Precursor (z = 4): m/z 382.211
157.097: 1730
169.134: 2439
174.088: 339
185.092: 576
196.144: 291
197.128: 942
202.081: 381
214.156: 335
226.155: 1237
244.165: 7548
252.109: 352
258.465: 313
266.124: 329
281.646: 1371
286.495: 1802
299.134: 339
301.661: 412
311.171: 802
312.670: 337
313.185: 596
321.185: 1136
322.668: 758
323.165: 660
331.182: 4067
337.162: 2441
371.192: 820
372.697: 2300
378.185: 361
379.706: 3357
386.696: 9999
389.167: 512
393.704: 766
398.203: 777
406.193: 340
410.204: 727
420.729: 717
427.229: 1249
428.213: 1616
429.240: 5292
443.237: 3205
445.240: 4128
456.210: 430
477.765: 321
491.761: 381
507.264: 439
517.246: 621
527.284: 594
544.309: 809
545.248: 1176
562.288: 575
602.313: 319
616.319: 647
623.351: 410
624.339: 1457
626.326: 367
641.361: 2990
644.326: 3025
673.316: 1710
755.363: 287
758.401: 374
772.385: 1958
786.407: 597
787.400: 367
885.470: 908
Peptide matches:
1. VGVNHHQIPVNSPK (confident, 99%)
Formula: C67H108N22O19 | Share of listed intensity explained: 62% | Cleavages seen: 8 of 13 | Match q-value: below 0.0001 | Order not shown by the fragments: V1-G2, V3-H5, N11-S12, P13-K14
Fragment annotation: 157.097 -> b2+, 169.134 -> int PV-CO, 174.088 -> int NS-CO, 185.092 -> int SP, 197.128 -> int PV, 202.081 -> int NS, 226.155 -> y2-H2O+, 244.165 -> y2+, 252.109 -> int NH, 266.124 -> int HQ, 299.134 -> int NSP, 311.171 -> int PVN, 312.670 -> y6-NH3++, 313.185 -> y3-H2O+, 321.185 -> y6++, 322.668 -> b6++, 378.185 -> b7-NH3++, 386.696 -> b7++, 389.167 -> int NHH, 398.203 -> int PVNS, 427.229 -> y4-H2O+, 428.213 -> y4-NH3+, 443.237 -> b8++, 445.240 -> y4+, 491.761 -> b9++, 507.264 -> b5+, 527.284 -> y5-NH3+, 544.309 -> y5+, 623.351 -> y6-H2O+, 624.339 -> y6-NH3+, 641.361 -> y6+, 644.326 -> b6+, 755.363 -> b7-NH3+, 772.385 -> b7+, 885.470 -> b8+

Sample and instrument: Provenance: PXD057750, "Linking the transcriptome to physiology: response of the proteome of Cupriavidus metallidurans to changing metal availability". The analysed material came from Cupriavidus metallidurans CH34. Recorded for this sample: medium: Tris-buffered mineral salt medium with sodium gluconate. The proteins underwent trypsin digestion. MS instrument: Orbitrap Exploris 480 | fragmentation: HCD.